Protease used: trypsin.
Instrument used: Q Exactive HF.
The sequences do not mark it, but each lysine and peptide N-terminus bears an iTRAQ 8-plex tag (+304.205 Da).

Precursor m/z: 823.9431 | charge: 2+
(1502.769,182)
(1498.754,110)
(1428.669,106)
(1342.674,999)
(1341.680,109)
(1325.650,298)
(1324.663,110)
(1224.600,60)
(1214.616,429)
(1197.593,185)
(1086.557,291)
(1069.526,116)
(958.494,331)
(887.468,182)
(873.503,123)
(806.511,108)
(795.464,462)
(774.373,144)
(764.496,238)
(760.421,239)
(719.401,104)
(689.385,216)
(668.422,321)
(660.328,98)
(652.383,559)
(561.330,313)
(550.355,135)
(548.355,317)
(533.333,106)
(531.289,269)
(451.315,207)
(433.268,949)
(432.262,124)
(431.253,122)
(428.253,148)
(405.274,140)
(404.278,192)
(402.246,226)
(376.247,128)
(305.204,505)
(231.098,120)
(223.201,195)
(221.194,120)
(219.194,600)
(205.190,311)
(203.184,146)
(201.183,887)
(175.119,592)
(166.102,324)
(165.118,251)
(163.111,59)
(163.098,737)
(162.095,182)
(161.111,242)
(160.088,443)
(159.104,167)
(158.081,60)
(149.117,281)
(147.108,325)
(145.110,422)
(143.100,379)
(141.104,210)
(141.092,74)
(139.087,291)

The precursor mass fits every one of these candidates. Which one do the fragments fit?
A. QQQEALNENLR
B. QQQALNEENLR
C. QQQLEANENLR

Answer: B

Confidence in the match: 99%
Peak identities: 1342.674 (b9-NH3), 433.268 (b1), 175.119 (y1), 1214.616 (y10), 958.494 (y8), 561.330 (b2), 1086.557 (y9), 531.289 (y4), 760.421 (b4), 402.246 (y3), 689.385 (b3), 1197.593 (y10-NH3), 887.468 (y7), 774.373 (y6), 405.274 (a1), 873.503 (b5), 1069.526 (y9-NH3), 1341.680 (b9-H2O), 533.333 (a2), 660.328 (y5)